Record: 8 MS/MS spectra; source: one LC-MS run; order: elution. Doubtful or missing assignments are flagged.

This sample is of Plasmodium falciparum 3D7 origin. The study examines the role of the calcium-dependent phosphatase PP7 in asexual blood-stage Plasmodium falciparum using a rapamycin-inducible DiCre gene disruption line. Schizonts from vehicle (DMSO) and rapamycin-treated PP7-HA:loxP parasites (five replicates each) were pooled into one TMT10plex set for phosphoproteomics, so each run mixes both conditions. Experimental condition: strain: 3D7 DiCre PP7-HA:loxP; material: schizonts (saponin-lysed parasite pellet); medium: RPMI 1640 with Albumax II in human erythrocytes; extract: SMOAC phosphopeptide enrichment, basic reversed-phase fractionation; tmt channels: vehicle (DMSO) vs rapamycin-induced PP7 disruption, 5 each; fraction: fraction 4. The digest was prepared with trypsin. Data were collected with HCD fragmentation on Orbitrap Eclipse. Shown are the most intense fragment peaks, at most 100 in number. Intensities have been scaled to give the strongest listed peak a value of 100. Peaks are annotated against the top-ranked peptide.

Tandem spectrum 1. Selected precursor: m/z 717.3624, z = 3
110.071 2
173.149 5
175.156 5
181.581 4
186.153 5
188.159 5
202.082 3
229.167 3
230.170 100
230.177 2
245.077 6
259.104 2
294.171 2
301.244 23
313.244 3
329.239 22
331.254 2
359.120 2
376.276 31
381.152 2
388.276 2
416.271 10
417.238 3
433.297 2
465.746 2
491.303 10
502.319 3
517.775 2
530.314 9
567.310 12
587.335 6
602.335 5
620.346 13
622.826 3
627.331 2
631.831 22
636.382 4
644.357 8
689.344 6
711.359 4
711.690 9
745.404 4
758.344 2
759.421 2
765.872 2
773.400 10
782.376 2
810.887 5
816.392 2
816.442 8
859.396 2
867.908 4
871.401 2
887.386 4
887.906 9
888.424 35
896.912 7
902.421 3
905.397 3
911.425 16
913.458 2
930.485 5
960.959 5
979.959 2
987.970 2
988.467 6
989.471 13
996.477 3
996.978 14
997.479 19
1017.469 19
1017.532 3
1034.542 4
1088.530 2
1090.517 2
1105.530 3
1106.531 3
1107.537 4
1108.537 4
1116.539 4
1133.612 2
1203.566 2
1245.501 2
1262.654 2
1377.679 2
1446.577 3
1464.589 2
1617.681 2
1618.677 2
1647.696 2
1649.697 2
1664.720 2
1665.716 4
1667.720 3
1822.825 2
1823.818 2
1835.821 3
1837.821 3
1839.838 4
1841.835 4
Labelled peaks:
* 376.276 = y1 +K[TMT6plex]
* 491.303 = y2 +D
* 620.346 = y3 +E
* 417.238 = y5²⁺ +GR
* 1034.542 = y7 +SN
* 517.775 = y7²⁺
* 1133.612 = y8 +V
* 567.310 = y8²⁺
* 1262.654 = y9 +E
* 631.831 = y9²⁺
* 1377.679 = y10 +D
* 689.344 = y10²⁺
* 782.376 = y12²⁺ +GE
* 810.887 = y13²⁺ +G
* 867.908 = y14²⁺ +N
* 911.425 = y15²⁺ +S
* 329.239 = b1 +[TMT6plex]-V
* 416.271 = b2 +S
* 530.314 = b3 +N
* 587.335 = b4 +G
* 644.357 = b5 +G
* 773.400 = b6 +E
* 888.424 = b7 +D
* 1017.469 = b8 +E
* 1116.539 = b9 +V
* 1203.566 = b10 +S
* 765.872 = b13²⁺ +NGR
* 887.906 = b15²⁺ +ED
* 602.335 = y3-H2O
* 759.421 = y4-NH3
* 816.442 = y5-NH3
* 930.485 = y6-NH3
* 465.746 = y6-NH3²⁺
* 622.826 = y9-H2O²⁺
* 859.396 = y14-NH3²⁺
* 902.421 = y15-H2O²⁺
* 627.331 = b5-NH3
* 871.401 = b7-NH3
* 301.244 = a1
* 388.276 = a2
* 502.319 = a3
* 745.404 = a6
* 989.471 = a8
* 711.359 = precursor-H2O³⁺
* 711.690 = precursor-NH3³⁺
* 202.082 = SN internal
* 245.077 = ED internal
* 259.104 = SNG internal
* 359.120 = GGED internal
* 230.170 = intact tag
Putative peptide: [TMT6plex]-VSNGGEDEVSNGREDK[TMT6plex]
Confidence: 99%
Share of listed intensity explained: 73%

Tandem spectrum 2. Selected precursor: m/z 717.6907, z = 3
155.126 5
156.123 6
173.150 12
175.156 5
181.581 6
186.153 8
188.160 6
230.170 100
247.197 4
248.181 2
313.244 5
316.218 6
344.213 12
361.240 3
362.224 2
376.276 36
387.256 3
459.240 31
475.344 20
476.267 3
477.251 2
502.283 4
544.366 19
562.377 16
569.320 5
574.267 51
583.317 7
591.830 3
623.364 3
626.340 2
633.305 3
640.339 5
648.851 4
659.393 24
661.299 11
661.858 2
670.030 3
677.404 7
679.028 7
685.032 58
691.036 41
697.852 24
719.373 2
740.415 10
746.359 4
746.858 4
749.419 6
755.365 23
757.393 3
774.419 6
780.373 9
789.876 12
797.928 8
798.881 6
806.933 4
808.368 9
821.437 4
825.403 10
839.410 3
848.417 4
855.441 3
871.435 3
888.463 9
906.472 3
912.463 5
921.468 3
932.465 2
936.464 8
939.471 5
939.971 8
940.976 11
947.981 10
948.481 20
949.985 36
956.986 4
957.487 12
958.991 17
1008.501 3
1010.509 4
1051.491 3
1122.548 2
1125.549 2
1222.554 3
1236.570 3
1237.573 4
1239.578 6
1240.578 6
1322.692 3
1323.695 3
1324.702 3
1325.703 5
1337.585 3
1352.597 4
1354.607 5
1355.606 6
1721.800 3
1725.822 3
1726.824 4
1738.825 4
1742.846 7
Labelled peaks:
* 376.276 = y1 +K[TMT6plex]
* 475.344 = y2 +V
* 344.213 = b1 +[TMT6plex]-N
* 459.240 = b2 +D
* 574.267 = b3 +D
* 661.299 = b4 +S
* 808.368 = b5 +F
* 583.317 = b6²⁺ +K[TMT6plex]
* 640.339 = b7²⁺ +N
* 697.852 = b8²⁺ +D
* 755.365 = b9²⁺ +D
* 544.366 = y3-H3PO4
* 659.393 = y4-H3PO4
* 774.419 = y5-H3PO4
* 888.463 = y6-H3PO4
* 623.364 = y7-H3PO4²⁺
* 740.415 = y9-H3PO4²⁺
* 797.928 = y10-H3PO4²⁺
* 855.441 = y11-H3PO4²⁺
* 746.359 = b9-H2O²⁺
* 746.858 = b9-NH3²⁺
* 789.876 = b10-H3PO4²⁺
* 839.410 = b11-H3PO4²⁺
* 316.218 = a1
* 633.305 = a4
* 780.373 = a5
* 685.032 = precursor-H3PO4³⁺
* 230.170 = intact tag
Putative peptide: [TMT6plex]-NDDSFK[TMT6plex]NDDS[Phospho]VK[TMT6plex]
Confidence: 99%
Share of listed intensity explained: 54%

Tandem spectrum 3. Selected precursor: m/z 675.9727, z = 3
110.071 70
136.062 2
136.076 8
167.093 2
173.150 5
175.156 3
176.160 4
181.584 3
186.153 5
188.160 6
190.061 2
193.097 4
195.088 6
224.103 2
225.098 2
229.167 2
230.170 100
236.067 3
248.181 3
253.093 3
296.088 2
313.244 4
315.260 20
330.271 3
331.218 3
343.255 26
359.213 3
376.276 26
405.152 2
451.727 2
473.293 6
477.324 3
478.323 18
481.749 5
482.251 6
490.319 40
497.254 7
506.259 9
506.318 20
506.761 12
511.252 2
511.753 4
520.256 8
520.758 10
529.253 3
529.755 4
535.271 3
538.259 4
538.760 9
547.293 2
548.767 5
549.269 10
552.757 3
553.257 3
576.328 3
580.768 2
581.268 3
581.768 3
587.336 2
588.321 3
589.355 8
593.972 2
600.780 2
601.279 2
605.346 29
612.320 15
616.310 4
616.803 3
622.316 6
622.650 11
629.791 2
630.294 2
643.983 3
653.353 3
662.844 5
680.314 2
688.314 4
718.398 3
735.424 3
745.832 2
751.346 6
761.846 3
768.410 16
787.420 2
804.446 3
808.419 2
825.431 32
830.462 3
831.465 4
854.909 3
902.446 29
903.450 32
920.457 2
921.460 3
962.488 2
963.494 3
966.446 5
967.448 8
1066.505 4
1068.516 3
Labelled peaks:
* 376.276 = y1 +K[TMT6plex]
* 490.319 = y2 +N
* 605.346 = y3 +D
* 768.410 = y4 +Y
* 825.431 = y5 +G
* 962.488 = y6 +H
* 481.749 = y6²⁺
* 343.255 = b1 +[TMT6plex]-I
* 506.318 = b2 +Y
* 653.353 = b3 +M[Oxidation]
* 473.293 = y2-NH3
* 587.336 = y3-H2O
* 588.321 = y3-NH3
* 589.355 = b3-CH4SO
* 718.398 = b4-CH4SO
* 966.446 = b6-H3PO4
* 580.768 = b8-H3PO4²⁺
* 315.260 = a1
* 478.323 = a2
* 167.093 = HG-CO internal
* 195.088 = HG internal
* 225.098 = DH-CO internal
* 253.093 = DH internal
* 110.071 = Imm-H
* 136.076 = Imm-Y
* 230.170 = intact tag
* 581.268 = b8-H3PO4²⁺+i
* 581.768 = b8-H3PO4²⁺+2i
* 963.494 = y6+i
Putative peptide: [TMT6plex]-IYM[Oxidation]ES[Phospho]DHGYDNK[TMT6plex]
Confidence: 99%
Share of listed intensity explained: 57%

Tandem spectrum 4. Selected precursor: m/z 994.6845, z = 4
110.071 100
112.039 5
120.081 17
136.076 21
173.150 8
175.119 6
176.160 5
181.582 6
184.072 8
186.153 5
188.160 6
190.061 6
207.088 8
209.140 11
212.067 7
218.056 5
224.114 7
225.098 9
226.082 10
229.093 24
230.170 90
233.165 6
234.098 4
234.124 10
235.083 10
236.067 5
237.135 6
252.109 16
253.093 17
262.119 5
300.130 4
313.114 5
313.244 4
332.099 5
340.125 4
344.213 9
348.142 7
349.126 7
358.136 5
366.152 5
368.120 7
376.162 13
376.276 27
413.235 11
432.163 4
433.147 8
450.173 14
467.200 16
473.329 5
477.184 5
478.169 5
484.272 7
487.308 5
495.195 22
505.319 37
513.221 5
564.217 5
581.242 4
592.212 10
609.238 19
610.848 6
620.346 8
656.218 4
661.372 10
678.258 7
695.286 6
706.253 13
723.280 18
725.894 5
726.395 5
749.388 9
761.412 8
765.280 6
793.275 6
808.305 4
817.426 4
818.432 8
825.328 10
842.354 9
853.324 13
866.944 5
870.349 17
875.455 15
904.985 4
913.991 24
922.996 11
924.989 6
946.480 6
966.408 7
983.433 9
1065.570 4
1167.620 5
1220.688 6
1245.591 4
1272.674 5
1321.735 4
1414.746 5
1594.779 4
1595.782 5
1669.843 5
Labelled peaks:
* 376.276 = y1 +K[TMT6plex]
* 505.319 = y2 +E
* 620.346 = y3 +D
* 749.388 = y4 +E
* 1220.688 = y7 +GGK[TMT6plex]
* 610.848 = y7²⁺
* 1321.735 = y8 +T
* 661.372 = y8²⁺
* 725.894 = y9²⁺ +E
* 761.412 = y10²⁺ +A
* 818.432 = y11²⁺ +N
* 875.455 = y12²⁺ +N
* 924.989 = y13²⁺ +V
* 358.136 = b3 +[Acetyl]-SNN
* 495.195 = b4 +H
* 609.238 = b5 +N
* 723.280 = b6 +N
* 870.349 = b7 +F
* 983.433 = b8 +I
* 487.308 = y2-H2O
* 866.944 = y12-NH3²⁺
* 226.082 = b2-H2O
* 340.125 = b3-H2O
* 477.184 = b4-H2O
* 478.169 = b4-NH3
* 592.212 = b5-NH3
* 706.253 = b6-NH3
* 853.324 = b7-NH3
* 966.408 = b8-NH3
* 467.200 = a4
* 581.242 = a5
* 695.286 = a6
* 842.354 = a7
* 209.140 = HV-CO internal
* 224.114 = NH-CO internal
* 225.098 = DH-CO internal
* 229.093 = NN internal
* 234.124 = NF-CO internal
* 237.135 = HV internal
* 252.109 = NH internal
* 253.093 = DH internal
* 262.119 = NF internal
* 300.130 = NNA internal
* 366.152 = NNH internal
* 368.120 = DDH internal
* 376.162 = NNF internal
* 513.221 = HNNF internal
* 110.071 = Imm-H
* 120.081 = Imm-F
* 136.076 = Imm-Y
* 230.170 = intact tag
* 726.395 = y9²⁺+i
Putative peptide: [Acetyl]-SNNHNNFIYC[Carbamidomethyl]S[Phospho]GTEDDHVNNAETGGK[TMT6plex]EDEK[TMT6plex]
Confidence: 55%
Alternatives: [Acetyl]-SNNHNNFIYC[Carbamidomethyl]SGT[Phospho]EDDHVNNAETGGK[TMT6plex]EDEK[TMT6plex] (confidence 30%); [Acetyl]-SNNHNNFIY[Phospho]C[Carbamidomethyl]SGTEDDHVNNAETGGK[TMT6plex]EDEK[TMT6plex] (confidence 10%)

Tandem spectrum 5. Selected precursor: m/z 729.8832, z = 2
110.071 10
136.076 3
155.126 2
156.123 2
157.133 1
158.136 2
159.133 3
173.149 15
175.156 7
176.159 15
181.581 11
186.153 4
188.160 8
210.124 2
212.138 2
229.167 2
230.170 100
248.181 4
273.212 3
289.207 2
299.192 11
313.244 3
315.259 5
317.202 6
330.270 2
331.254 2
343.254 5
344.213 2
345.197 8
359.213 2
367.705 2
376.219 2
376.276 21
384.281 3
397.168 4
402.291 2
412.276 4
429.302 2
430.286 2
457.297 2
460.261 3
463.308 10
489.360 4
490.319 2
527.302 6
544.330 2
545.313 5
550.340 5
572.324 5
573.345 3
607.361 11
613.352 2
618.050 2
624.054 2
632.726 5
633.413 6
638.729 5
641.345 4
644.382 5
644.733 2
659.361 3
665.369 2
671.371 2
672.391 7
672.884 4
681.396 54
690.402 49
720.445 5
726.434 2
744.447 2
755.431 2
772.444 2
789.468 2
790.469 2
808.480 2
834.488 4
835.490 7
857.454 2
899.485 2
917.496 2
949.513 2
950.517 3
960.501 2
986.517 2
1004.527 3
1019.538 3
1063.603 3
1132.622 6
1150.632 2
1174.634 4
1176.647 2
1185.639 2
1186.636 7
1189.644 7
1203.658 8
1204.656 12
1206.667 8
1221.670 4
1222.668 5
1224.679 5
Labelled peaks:
* 376.276 = y1 +K[TMT6plex]
* 463.308 = y2 +S
* 550.340 = y3 +S
* 607.361 = y4 +G
* 720.445 = y5 +L
* 834.488 = y6 +N
* 949.513 = y7 +D
* 397.168 = b1 +[TMT6plex]-S[Phospho]
* 412.276 = b2-H3PO4
* 527.302 = b3-H3PO4
* 641.345 = b4-H3PO4
* 230.170 = intact tag
Putative peptide: [TMT6plex]-S[Phospho]IDNLGSSK[TMT6plex]
Confidence: 90%
Share of listed intensity explained: 28%

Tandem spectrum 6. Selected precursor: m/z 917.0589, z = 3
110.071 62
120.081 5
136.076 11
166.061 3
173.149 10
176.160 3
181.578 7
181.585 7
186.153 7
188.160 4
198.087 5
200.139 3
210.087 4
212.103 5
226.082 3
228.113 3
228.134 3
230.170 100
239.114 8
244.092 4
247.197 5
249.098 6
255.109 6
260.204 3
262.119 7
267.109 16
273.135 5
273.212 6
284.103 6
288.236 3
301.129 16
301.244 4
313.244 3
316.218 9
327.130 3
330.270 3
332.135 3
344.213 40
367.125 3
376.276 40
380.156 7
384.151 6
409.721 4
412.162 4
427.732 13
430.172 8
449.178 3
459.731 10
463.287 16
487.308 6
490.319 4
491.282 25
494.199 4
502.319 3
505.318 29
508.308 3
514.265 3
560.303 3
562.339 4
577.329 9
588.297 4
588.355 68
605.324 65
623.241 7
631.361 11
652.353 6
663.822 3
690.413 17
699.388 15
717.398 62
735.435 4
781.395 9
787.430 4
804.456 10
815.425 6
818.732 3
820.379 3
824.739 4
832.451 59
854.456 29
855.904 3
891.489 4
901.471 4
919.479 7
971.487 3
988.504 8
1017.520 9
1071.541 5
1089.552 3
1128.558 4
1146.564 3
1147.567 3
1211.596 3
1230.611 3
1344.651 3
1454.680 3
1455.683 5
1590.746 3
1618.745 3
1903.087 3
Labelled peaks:
* 376.276 = y1 +K[TMT6plex]
* 505.318 = y2 +E
* 652.353 = y3 +M[Oxidation]
* 781.395 = y4 +E
* 459.731 = y5²⁺ +H
* 344.213 = b1 +[TMT6plex]-N
* 491.282 = b2 +F
* 605.324 = b3 +N
* 832.451 = b5 +LN
* 919.479 = b6 +S
* 487.308 = y2-H2O
* 588.355 = y3-CH4SO
* 717.398 = y4-CH4SO
* 854.456 = y5-CH4SO
* 427.732 = y5-CH4SO²⁺
* 588.297 = b3-NH3
* 815.425 = b5-NH3
* 901.471 = b6-H2O
* 988.504 = b7-H3PO4
* 1089.552 = b8-H3PO4
* 1146.564 = b9-H3PO4
* 316.218 = a1
* 463.287 = a2
* 577.329 = a3
* 804.456 = a5
* 891.489 = a6
* 200.139 = NL-CO internal
* 226.082 = NE-H2O internal
* 228.134 = NL internal
* 239.114 = HE-CO internal
* 244.092 = NE internal
* 249.098 = HE-H2O internal
* 262.119 = FN internal
* 267.109 = HE internal
* 110.071 = Imm-H
* 120.081 = Imm-F
* 136.076 = Imm-Y
* 230.170 = intact tag
* 1147.567 = b9-H3PO4+i
Putative peptide: [TMT6plex]-NFNLNSS[Phospho]TGTNEY[Phospho]HEM[Oxidation]EK[TMT6plex]
Confidence: 65%
Alternatives: [TMT6plex]-NFNLNSS[Phospho]TGT[Phospho]NEYHEM[Oxidation]EK[TMT6plex] (confidence 10%); [TMT6plex]-NFNLNSST[Phospho]GTNEY[Phospho]HEM[Oxidation]EK[TMT6plex] (confidence 10%); [TMT6plex]-NFNLNSSTGT[Phospho]NEY[Phospho]HEM[Oxidation]EK[TMT6plex] (confidence 10%)

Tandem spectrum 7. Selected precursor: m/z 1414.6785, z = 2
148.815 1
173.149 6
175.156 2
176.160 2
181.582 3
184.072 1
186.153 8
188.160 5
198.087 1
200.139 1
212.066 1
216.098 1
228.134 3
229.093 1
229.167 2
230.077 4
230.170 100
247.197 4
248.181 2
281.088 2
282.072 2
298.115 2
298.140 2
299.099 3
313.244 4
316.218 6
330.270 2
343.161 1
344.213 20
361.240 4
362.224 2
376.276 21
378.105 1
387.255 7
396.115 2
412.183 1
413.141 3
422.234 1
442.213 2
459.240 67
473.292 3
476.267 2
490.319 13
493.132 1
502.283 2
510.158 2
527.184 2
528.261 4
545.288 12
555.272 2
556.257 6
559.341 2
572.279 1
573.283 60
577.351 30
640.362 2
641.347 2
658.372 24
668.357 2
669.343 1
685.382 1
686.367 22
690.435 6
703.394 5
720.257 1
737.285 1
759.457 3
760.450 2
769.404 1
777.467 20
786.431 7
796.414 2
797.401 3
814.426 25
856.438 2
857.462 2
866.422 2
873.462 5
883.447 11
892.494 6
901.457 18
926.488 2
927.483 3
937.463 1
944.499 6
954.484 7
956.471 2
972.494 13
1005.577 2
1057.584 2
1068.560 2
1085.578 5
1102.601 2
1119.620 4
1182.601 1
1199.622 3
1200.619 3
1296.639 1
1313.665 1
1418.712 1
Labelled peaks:
* 376.276 = y1 +K[TMT6plex]
* 490.319 = y2 +N
* 577.351 = y3 +S
* 690.435 = y4 +I
* 777.467 = y5 +S
* 892.494 = y6 +D
* 1005.577 = y7 +L
* 1119.620 = y8 +N
* 344.213 = b1 +[TMT6plex]-N
* 459.240 = b2 +D
* 573.283 = b3 +N
* 686.367 = b4 +I
* 814.426 = b5 +Q
* 901.457 = b6 +S
* 972.494 = b7 +A
* 1085.578 = b8 +I
* 1199.622 = b9 +N
* 1313.665 = b10 +N
* 473.292 = y2-NH3
* 559.341 = y3-H2O
* 759.457 = y5-H2O
* 1102.601 = y8-NH3
* 442.213 = b2-NH3
* 555.272 = b3-H2O
* 556.257 = b3-NH3
* 668.357 = b4-H2O
* 669.343 = b4-NH3
* 796.414 = b5-H2O
* 797.401 = b5-NH3
* 883.447 = b6-H2O
* 954.484 = b7-H2O
* 1068.560 = b8-NH3
* 1182.601 = b9-NH3
* 1296.639 = b10-NH3
* 316.218 = a1
* 545.288 = a3
* 658.372 = a4
* 786.431 = a5
* 873.462 = a6
* 944.499 = a7
* 1057.584 = a8
* 198.087 = QS-H2O internal
* 200.139 = NI-CO internal
* 216.098 = QS internal
* 228.134 = NI internal
* 229.093 = NN internal
* 230.077 = DN internal
* 343.161 = DNI internal
* 230.170 = intact tag
* 1200.619 = b9+i
Putative peptide: [TMT6plex]-NDNIQSAINNS[Phospho]NDNLDSISNK[TMT6plex]
Confidence: 99%
Share of listed intensity explained: 82%

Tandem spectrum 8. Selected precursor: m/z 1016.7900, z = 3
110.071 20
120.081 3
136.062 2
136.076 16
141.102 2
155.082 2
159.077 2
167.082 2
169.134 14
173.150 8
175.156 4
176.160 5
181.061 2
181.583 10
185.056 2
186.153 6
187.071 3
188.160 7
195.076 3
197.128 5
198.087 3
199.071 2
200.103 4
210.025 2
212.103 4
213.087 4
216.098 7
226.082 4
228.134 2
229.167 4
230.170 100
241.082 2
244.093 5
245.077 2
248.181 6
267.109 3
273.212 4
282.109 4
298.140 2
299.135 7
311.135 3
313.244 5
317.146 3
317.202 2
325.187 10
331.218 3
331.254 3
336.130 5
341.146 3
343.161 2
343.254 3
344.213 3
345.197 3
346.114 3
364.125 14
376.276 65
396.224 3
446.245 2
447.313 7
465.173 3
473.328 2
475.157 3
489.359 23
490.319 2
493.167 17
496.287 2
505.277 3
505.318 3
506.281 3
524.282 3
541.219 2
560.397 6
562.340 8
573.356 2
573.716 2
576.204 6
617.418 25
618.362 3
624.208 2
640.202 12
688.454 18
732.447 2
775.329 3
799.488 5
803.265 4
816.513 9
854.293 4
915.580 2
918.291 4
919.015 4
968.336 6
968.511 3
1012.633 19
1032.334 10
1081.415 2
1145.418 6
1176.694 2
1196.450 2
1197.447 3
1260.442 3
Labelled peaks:
* 376.276 = y1 +K[TMT6plex]
* 489.359 = y2 +I
* 560.397 = y3 +A
* 617.418 = y4 +G
* 688.454 = y5 +A
* 816.513 = y6 +Q
* 915.580 = y7 +V
* 1012.633 = y8 +P
* 799.488 = y6-NH3
* 364.125 = b3-H3PO4
* 493.167 = b4-H3PO4
* 640.202 = b5-H3PO4
* 803.265 = b6-H3PO4
* 918.291 = b7-H3PO4
* 1032.334 = b8-H3PO4
* 1145.418 = b9-H3PO4
* 1260.442 = b10-H3PO4
* 159.077 = AS internal
* 169.134 = PV-CO internal
* 187.071 = DA internal
* 197.128 = PV internal
* 198.087 = SQ-H2O internal
* 200.103 = QA internal
* 216.098 = SQ internal
* 228.134 = NI internal
* 244.093 = DAG internal
* 267.109 = HE internal
* 299.135 = SQT-H2O internal
* 317.146 = SQT internal
* 325.187 = PVQ internal
* 343.161 = DNI internal
* 396.224 = PVQA internal
* 524.282 = PVQAGA internal
* 110.071 = Imm-H
* 136.076 = Imm-Y
* 230.170 = intact tag
Putative peptide: [Acetyl]-S[Phospho]DHEM[Oxidation]YDNIDAGASQTYPVQAGAIK[TMT6plex]
Confidence: 98%
Share of listed intensity explained: 67%